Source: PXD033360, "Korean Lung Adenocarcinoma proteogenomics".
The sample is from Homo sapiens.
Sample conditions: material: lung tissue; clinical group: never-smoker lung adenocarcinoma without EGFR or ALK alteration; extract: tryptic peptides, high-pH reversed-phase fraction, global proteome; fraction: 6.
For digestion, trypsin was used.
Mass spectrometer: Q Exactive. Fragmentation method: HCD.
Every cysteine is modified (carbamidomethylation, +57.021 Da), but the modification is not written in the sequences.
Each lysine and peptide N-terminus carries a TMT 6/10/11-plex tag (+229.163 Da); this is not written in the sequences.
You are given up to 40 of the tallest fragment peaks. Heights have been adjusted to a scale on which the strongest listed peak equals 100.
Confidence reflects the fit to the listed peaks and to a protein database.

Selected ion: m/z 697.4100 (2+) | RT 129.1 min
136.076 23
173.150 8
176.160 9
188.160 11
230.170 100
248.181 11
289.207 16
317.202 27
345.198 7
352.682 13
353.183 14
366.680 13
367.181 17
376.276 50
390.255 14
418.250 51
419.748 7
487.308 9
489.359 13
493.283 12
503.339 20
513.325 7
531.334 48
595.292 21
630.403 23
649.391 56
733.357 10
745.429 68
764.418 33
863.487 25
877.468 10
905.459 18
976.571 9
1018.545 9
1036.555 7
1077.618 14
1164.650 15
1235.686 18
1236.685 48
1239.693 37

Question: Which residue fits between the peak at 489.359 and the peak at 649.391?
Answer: The difference is 160.032, which corresponds to cysteine (C) with carbamidomethylation, residue mass 160.031.

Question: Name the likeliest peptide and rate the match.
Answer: STIVDCLK
Reliability: 0.99

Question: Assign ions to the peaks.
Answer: 230.17 [cleaved tag], 289.21 [a(1)], 317.20 [b(1)], 376.28 [y(1)], 390.26 [a(2)], 418.25 [b(2)], 489.36 [y(2)], 503.34 [a(3)], 513.33 [b(3)-18], 531.33 [b(3)], 630.40 [b(4)], 649.39 [y(3)], 745.43 [b(5)], 764.42 [y(4)], 863.49 [y(5)], 877.47 [a(6)], 905.46 [b(6)], 976.57 [y(6)], 1018.55 [b(7)], 1077.62 [y(7)]

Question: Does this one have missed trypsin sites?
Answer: Zero missed sites.

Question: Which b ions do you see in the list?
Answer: b1, b2, b3, b4, b5, b6 and b7.